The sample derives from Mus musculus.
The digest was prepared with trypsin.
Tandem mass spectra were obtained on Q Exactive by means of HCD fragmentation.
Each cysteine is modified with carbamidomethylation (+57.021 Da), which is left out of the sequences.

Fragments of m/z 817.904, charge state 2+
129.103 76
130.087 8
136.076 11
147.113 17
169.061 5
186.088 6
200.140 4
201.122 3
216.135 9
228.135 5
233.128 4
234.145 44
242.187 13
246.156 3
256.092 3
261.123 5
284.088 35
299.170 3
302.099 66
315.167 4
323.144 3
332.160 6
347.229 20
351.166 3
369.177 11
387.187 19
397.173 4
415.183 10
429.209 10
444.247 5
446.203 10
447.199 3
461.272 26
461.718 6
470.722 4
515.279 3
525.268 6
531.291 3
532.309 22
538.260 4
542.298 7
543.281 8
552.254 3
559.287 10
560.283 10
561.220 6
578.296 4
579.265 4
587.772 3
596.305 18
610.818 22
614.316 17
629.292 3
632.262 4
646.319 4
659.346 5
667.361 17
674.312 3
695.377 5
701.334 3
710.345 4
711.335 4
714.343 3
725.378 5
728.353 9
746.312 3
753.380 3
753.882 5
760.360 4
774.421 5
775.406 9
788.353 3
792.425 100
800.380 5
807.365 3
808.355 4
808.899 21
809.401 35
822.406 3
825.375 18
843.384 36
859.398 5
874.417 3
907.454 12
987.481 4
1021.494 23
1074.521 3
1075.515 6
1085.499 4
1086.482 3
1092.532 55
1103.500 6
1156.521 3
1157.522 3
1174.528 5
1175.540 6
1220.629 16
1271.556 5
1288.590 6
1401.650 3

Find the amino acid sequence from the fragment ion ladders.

Precursor: m/z 817.904; charge: 2+; neutral mass: 1633.793 Da.

Reading from the C-terminal end, the y series starts at water plus a proton (19.018):
y1 147.113: +128.095 = K
y2 234.145: +87.032 = S
y3 347.229: +113.084 = L/I
y4 461.272: +114.043 = N
y5 532.309: +71.037 = A
y6 695.377: +163.068 = Y
y7 792.425: +97.048 = P
y8 907.454: +115.029 = D
y9 1021.494: +114.040 = N
y10 1092.532: +71.038 = A
y11 1220.629: +128.097 = K
Spacing between the final y ion and MH+: 414.17 = a gap that this step does not resolve

b ladder from the N-terminus, baseline proton = 1.007:
b? 302.099: +301.092 = a gap that may be D + W (this step gives no order)
b? 415.183: +113.084 = L/I
b? 543.281: +128.098 = K
b? 614.316: +71.035 = A
b? 728.353: +114.037 = N
b? 843.384: +115.031 = D
b? 1103.500: +260.116 = a gap that may be L/I + M(+15.99), or P + Y (this step gives no order)
b? 1174.528: +71.028 = A
b? 1288.590: +114.062 = N
Step from the final b ion to the whole peptide (MH+ - H2O): 328.20 = a gap that this step does not resolve

Reading, N- to C-terminus: (301.092 Da)LKANDPYANLSK (unresolved stretches are given as masses). L = Leu or Ile.

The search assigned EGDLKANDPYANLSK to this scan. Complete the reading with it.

Gap 301.092 -> EGD (301.091)
The peptide's calculated mass is 1633.795 Da.

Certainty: 0.99
Assigned peaks:
792.43 → y7
129.10 → y1-H2O
302.10 → b3
1092.53 → y10
234.15 → y2
843.38 → b8
284.09 → b3-H2O
809.40 → precursor-H2O^2+ M+1
461.27 → y4
1021.49 → y9
532.31 → y5
610.82 → y11^2+
808.90 → precursor-H2O^2+
347.23 → y3
387.19 → a4
825.38 → b8-H2O
596.31 → b6-H2O
614.32 → b6
667.36 → y12^2+
147.11 → y1
1220.63 → y11
242.19 → int. LK
907.45 → y8
136.08 → immonium Y
415.18 → b4
446.20 → int. PYAN
429.21 → int. KAND
559.29 → int. PYANL
775.41 → y7-NH3
216.14 → y2-H2O
728.35 → b7
543.28 → b5
130.09 → y1-NH3
525.27 → b5-H2O
186.09 → int. AN
1288.59 → b12
332.16 → int. PYA
1075.52 → y10-NH3
461.72 → b9-H2O^2+
1175.54 → b11 M+1
1103.50 → b10
1174.53 → b11
169.06 → b2-H2O
444.25 → y4-NH3
261.12 → int. PY
1271.56 → b12-NH3
695.38 → y6
228.14 → int. NL
774.42 → y7-H2O
233.13 → int. PY-CO
711.34 → b7-NH3
397.17 → b4-H2O
200.14 → int. KA
646.32 → int. PYANLS
710.35 → b7-H2O
1085.50 → b10-H2O
538.26 → y10-NH3^2+
579.27 → b11-NH3^2+
470.72 → b9^2+
315.17 → int. NLS
1074.52 → y10-H2O
701.33 → b13^2+
1157.52 → b11-NH3
201.12 → int. LS
552.25 → b10^2+
1156.52 → b11-H2O
587.77 → b11^2+
515.28 → y5-NH3
1086.48 → b10-NH3
753.38 → y14^2+
299.17 → int. ANL